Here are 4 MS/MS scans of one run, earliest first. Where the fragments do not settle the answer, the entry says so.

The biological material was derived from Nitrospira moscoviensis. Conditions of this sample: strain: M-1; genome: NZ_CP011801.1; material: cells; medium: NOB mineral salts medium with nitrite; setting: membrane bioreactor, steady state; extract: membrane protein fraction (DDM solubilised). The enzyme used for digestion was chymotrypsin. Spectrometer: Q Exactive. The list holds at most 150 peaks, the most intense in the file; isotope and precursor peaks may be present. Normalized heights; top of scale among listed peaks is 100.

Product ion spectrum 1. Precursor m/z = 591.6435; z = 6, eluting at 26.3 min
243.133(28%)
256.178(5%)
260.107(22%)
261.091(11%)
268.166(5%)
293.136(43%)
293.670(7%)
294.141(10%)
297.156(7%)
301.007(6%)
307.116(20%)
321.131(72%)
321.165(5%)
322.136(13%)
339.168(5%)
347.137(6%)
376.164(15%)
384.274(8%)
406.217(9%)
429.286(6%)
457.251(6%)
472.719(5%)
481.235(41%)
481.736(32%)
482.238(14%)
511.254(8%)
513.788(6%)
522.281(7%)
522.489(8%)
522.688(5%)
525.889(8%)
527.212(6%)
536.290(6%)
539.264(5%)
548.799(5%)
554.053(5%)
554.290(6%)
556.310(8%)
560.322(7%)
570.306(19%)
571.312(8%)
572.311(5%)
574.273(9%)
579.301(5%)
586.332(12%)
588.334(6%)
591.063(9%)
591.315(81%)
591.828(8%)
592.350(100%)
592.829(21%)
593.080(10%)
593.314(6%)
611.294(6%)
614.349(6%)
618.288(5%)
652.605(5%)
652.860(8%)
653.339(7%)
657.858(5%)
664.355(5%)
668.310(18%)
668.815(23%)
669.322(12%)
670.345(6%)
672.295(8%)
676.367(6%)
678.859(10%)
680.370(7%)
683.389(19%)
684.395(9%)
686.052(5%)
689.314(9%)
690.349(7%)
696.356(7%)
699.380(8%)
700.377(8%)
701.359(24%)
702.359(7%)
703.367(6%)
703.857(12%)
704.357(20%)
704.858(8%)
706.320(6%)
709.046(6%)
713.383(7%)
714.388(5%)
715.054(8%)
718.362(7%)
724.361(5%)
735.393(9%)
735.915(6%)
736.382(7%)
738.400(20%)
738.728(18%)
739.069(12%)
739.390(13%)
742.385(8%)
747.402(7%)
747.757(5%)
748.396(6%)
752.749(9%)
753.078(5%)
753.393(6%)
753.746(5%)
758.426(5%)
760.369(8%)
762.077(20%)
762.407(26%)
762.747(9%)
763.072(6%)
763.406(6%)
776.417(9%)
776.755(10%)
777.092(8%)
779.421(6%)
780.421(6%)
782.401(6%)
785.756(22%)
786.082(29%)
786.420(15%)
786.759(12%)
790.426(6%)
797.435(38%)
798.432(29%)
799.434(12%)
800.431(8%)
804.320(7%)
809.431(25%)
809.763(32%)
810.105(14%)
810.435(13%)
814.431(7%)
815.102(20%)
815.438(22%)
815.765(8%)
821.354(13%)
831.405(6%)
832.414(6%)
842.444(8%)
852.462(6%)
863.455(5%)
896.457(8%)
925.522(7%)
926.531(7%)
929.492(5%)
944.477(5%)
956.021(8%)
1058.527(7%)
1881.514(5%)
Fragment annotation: y3 +KQM = 406.217, y6 +DAN = 706.320, y7 +D = 821.354, b2 +RV = 256.178, b3 +K = 384.274, b5 +SD = 586.332, b5 2+ = 293.670, b6 +D = 701.359, b7 +L = 814.431, b10 2+ +ERK = 614.349, b19 3+ = 738.400, b20 3+ +A = 762.077, b21 3+ +A = 785.756, b22 3+ +A = 809.431, y2-H2O = 260.107, y2-NH3 = 261.091, y5-NH3 = 574.273, y7-NH3 = 804.320, b7-NH3 = 797.435, b6 isotope = 702.359, b6 2nd isotope = 703.367, b19 3+ isotope = 738.728, b19 3+ 2nd isotope = 739.069, b20 3+ isotope = 762.407, b20 3+ 2nd isotope = 762.747, b7-NH3 isotope = 798.432, b7-NH3 2nd isotope = 799.434, b7-NH3 3rd isotope = 800.431, b22 3+ isotope = 809.763, b22 3+ 2nd isotope = 810.105, b22 3+ 3rd isotope = 810.435
First choice: RVKSDDLERKLETARQESAAAAKAVDDANKQM
Confidence in the match: 90%
Precursor mass error: +3.1 ppm | Organism: Nitrospira moscoviensis | Specificity: one end was not made by the enzyme | Order not shown by the fragments: R1-V2, S4-D5, E8-K10, L11-A19, K23-V25, D27-N29, K30-M32

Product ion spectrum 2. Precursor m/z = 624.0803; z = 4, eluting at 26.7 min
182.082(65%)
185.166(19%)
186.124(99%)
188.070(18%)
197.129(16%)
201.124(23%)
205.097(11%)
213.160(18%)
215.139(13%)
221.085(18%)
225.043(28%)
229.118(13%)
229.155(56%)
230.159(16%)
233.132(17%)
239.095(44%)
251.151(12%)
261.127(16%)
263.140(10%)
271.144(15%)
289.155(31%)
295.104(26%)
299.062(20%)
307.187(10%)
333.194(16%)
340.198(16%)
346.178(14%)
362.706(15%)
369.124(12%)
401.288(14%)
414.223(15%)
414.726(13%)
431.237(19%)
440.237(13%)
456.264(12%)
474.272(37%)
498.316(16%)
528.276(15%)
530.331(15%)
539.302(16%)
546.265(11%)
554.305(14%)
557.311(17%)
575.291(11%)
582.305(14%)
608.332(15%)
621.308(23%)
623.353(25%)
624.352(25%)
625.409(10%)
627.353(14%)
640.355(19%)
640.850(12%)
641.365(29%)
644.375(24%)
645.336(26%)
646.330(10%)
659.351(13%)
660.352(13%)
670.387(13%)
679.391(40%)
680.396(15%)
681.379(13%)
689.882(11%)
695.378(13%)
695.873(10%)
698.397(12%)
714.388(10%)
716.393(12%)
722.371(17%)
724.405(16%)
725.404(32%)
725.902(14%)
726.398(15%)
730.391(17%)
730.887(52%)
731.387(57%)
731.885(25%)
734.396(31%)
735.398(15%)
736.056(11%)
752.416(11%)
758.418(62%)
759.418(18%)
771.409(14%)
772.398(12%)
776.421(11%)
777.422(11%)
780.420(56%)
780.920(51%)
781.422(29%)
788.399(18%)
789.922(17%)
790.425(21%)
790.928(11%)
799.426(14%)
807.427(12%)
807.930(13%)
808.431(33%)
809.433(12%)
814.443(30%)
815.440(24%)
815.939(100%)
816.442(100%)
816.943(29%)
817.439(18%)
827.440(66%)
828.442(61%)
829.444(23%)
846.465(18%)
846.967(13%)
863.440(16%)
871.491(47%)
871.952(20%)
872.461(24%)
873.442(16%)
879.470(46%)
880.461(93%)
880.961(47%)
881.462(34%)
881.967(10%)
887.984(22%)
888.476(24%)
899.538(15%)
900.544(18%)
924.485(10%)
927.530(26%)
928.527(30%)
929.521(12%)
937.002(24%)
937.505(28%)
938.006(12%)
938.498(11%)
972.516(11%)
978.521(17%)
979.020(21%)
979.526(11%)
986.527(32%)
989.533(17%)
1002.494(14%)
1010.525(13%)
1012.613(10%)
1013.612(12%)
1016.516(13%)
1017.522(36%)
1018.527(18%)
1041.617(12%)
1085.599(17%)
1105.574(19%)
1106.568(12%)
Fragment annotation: y1 +Y = 182.082, y6 = 679.391, y6 2+ = 340.198, y7 +E = 808.431, y8 +A = 879.470, y8 2+ = 440.237, y10 +PE = 1105.574, y13 2+ +ARQ = 730.887, y14 2+ +V = 780.420, y15 2+ +A = 815.939, y16 2+ +E = 880.461, y17 2+ +I = 937.002, y18 2+ +M[Oxidation] = 1010.525, b2 +[Formyl]-IF = 289.155, b3 +G = 346.178, b4 +K = 474.272, b5 +M[Oxidation] = 621.308, b6 +I = 734.396, b7 +E = 863.440, b14 2+ = 807.930, b21 3+ = 771.409, y7-H2O = 790.425, y8-H2O 2+ = 431.237, y13-NH3 2+ = 722.371, y15-NH3 2+ = 807.427, y16-NH3 2+ = 871.952, y18-CH4SO 2+ = 978.521, b2-H2O = 271.144, b4-H2O = 456.264, b5-CH4SO = 557.311, b9-NH3 = 1016.516, int FGK = 333.194, y6 isotope = 680.396, y13 2+ isotope = 731.387, y13 2+ 2nd isotope = 731.885, b6 isotope = 735.398, y14 2+ isotope = 780.920, y14 2+ 2nd isotope = 781.422, y7 isotope = 809.433, y15 2+ isotope = 816.442, y15 2+ 2nd isotope = 816.943, y15 2+ 3rd isotope = 817.439, y16-NH3 2+ isotope = 872.461, y16 2+ isotope = 880.961, y16 2+ 2nd isotope = 881.462, y16 2+ 3rd isotope = 881.967, y17 2+ isotope = 937.505, y17 2+ 2nd isotope = 938.006, y18-CH4SO 2+ isotope = 979.020, y18-CH4SO 2+ 2nd isotope = 979.526, y10 isotope = 1106.568
First choice: [Formyl]-IFGKM[Oxidation]IEAVARQPEAEGRVGKY
Confidence in the match: 85%
Precursor mass error: +3.0 ppm | Organism: Nitrospira moscoviensis | Order not shown by the fragments: I1-F2, A10-Q12, P13-E14, G17-K21

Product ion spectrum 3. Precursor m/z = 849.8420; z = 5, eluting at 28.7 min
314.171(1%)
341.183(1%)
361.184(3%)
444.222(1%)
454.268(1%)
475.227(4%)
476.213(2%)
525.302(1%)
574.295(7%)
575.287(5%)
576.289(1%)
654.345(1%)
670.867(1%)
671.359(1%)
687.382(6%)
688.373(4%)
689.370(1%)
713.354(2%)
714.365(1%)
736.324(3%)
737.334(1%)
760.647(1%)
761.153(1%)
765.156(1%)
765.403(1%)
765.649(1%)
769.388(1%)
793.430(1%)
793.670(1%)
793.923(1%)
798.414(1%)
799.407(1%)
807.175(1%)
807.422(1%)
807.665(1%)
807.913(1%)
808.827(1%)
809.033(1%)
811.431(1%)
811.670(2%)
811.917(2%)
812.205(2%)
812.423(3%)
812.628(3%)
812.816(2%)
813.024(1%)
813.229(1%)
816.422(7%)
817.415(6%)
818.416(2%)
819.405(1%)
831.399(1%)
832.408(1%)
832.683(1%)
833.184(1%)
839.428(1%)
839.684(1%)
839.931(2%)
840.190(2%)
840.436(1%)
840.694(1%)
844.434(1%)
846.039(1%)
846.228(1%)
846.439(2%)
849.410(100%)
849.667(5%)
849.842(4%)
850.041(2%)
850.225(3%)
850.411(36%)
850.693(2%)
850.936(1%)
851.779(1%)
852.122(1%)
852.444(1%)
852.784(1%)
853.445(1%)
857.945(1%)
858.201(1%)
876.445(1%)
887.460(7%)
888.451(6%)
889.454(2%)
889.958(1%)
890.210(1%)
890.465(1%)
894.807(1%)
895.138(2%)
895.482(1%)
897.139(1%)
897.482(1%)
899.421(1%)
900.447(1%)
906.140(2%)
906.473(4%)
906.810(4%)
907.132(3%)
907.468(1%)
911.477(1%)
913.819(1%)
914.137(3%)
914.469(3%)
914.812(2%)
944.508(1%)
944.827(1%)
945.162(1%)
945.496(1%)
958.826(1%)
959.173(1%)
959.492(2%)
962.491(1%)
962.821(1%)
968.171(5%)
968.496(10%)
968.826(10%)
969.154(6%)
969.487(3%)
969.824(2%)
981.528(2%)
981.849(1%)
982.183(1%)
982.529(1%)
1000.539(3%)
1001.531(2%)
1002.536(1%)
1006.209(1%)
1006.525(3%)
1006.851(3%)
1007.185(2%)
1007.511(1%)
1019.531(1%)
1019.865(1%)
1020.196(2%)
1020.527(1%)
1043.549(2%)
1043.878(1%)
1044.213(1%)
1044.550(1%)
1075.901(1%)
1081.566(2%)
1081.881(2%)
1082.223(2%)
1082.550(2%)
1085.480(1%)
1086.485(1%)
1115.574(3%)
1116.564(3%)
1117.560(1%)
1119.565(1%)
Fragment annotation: y3 +ADR = 361.184, y4 +N = 475.227, y5 +V = 574.295, y6 +I = 687.382, y7 +E = 816.422, y8 +A = 887.460, y9 +L = 1000.539, y10 +D = 1115.574, y12 2+ +PK = 670.867, b4 = 444.222, b7 +PVE = 769.388, b10 +SND = 1085.480, b24 3+ = 876.445, b25 3+ +L = 914.137, b28 3+ +YPK = 1043.549, b29 3+ +D = 1081.881, y7-H2O = 798.414, p-NH3 5+ = 846.039, int LAE = 314.171, int PKD = 341.183, int PKDL = 454.268, int PKDLA = 525.302, int PKDLAE = 654.345, b25 3+ isotope = 914.469, b28 3+ isotope = 1043.878, b28 3+ 2nd isotope = 1044.213, b28 3+ 3rd isotope = 1044.550, b29 3+ isotope = 1082.223, b29 3+ 2nd isotope = 1082.550, b10 isotope = 1086.485
First choice: ADTRPVESNDTEAGKSSN[Deamidated]RRIEIVLYPKDLAEIVNADR selected as M+2
Confidence in the match: 60%
Alternatives: ADTRPVESNDTEAGKSSNRRIEIVLYPKDLAEIVNADR selected as M+3 - 15%; ADTRPVESN[Deamidated]DTEAGKSSNRRIEIVLYPKDLAEIVNADR selected as M+2 - 15%
Organism: Nitrospira moscoviensis

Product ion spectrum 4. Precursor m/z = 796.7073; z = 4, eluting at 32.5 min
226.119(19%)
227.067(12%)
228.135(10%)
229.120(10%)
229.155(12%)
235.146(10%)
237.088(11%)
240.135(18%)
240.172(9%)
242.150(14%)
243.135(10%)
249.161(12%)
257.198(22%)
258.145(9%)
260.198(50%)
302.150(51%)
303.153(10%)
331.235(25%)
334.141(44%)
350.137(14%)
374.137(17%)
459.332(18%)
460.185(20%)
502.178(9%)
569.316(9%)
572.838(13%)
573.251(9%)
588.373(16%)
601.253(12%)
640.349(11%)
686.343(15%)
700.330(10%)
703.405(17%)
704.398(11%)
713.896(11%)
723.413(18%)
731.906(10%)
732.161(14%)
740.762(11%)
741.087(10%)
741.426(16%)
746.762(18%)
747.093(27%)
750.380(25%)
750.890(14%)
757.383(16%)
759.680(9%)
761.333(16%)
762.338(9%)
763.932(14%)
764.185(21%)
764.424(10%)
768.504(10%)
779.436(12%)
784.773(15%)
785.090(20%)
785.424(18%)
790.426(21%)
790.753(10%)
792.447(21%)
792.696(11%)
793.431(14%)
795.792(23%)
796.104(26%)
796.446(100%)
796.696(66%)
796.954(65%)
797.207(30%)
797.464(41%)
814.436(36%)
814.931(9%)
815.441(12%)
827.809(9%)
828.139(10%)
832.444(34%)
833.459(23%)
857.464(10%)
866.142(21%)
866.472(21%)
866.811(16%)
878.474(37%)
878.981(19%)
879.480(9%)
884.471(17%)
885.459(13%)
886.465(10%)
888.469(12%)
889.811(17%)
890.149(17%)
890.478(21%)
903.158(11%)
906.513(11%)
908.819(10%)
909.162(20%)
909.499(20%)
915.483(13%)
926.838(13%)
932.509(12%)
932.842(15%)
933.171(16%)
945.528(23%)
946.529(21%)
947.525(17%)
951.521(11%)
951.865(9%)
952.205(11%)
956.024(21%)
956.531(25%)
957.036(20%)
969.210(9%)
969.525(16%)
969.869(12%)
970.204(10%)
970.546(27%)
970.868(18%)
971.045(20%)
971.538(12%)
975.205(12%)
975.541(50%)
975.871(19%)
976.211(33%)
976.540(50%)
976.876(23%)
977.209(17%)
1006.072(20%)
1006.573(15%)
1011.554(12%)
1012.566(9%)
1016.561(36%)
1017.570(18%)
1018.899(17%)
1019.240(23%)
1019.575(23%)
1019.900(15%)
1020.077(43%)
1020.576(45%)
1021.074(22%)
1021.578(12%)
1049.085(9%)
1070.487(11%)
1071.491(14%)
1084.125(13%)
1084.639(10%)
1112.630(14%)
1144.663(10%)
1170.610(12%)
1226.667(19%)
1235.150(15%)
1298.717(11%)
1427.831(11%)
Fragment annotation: y2 +KL = 260.198, y3 +A = 331.235, y4 +K = 459.332, y5 +E = 588.373, y6 +D = 703.405, y7 +E = 832.444, y8 +L = 945.528, y9 +A = 1016.561, y10 +K = 1144.663, y10 2+ = 572.838, y13 +ALV = 1427.831, y28 3+ = 1018.899, b2 +KK = 257.198, b16 2+ = 878.474, b18 2+ +AL = 970.546, b19 2+ +V = 1020.077, b20 2+ +K = 1084.125, b21 3+ +A = 746.762, b25 3+ = 908.819, b26 3+ +K = 951.521, b27 3+ +A = 975.205, y7-H2O = 814.436, b2-NH3 = 240.172, b19-NH3 2+ = 1011.554, b21 3+ isotope = 747.093, y7-H2O isotope = 815.441, b16 2+ isotope = 878.981, b16 2+ 2nd isotope = 879.480, y8 isotope = 946.529, y8 2nd isotope = 947.525, b18 2+ isotope = 971.045, b18 2+ 2nd isotope = 971.538, b27 3+ isotope = 975.541, b27 3+ 2nd isotope = 975.871, b27 3+ 3rd isotope = 976.211, y9 isotope = 1017.570, y28 3+ isotope = 1019.240, y28 3+ 2nd isotope = 1019.575, b19 2+ isotope = 1020.576, b19 2+ 2nd isotope = 1021.074, b19 2+ 3rd isotope = 1021.578
First choice: KKSSAGELERAKRQADALVKALEDEKAKL selected as M+1
Confidence in the match: 99%
Organism: Nitrospira moscoviensis | Order not shown by the fragments: S3-D16, A17-L18, K28-L29